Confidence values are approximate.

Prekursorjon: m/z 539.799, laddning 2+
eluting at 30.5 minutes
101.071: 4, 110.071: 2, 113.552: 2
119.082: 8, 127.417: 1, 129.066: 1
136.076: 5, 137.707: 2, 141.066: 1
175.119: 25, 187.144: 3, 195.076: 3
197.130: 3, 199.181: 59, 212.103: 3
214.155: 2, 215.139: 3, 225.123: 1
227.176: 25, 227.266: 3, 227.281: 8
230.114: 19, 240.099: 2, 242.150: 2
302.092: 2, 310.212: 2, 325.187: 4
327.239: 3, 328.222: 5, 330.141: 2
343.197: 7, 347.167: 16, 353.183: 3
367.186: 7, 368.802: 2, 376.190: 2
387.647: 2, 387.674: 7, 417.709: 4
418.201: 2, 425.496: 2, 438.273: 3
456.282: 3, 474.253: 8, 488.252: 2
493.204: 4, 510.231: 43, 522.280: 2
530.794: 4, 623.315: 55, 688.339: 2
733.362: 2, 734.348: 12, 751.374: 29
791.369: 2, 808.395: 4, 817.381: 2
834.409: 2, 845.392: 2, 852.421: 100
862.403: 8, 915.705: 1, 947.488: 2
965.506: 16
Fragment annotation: 175.119 y1 +R, 347.167 y3 +GD, 510.231 y4 +Y, 623.315 y5 +L, 751.374 y6 +Q, 376.190 y6++, 852.421 y7 +T, 965.506 y8 +L, 227.176 b2 +LL, 328.222 b3 +T, 456.282 b4 +Q, 330.141 y3-NH3, 493.204 y4-NH3, 733.362 y6-H2O, 734.348 y6-NH3, 367.186 y6-H2O++, 834.409 y7-H2O, 417.709 y7-H2O++, 418.201 y7-NH3++, 947.488 y8-H2O, 474.253 y8-H2O++, 310.212 b3-H2O, 438.273 b4-H2O, 199.181 a2, 530.794 prec-H2O++, 187.144 LT-CO internal, 197.130 LT-H2O internal, 212.103 TQ-H2O internal, 214.155 QL-CO internal, 215.139 LT internal, 230.114 TQ internal, 242.150 QL internal, 325.187 LTQ-H2O internal, 343.197 LTQ internal, 101.071 immonium Q, 136.076 immonium Y
Suggested sequence: LLTQLYGDR
Posterior probability: 0.99
Formula: C48H79N13O15
Calculated monoisotopic mass: 1077.5819 Da
Explained intensity: 86%
Cleavages seen: 7 of 8
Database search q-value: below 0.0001
Precursor neutral mass: 1077.583 Da
Residues whose order the peaks leave open: G7-D8

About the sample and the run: Proteins were subjected to digestion with trypsin. Precursors were fragmented using HCD.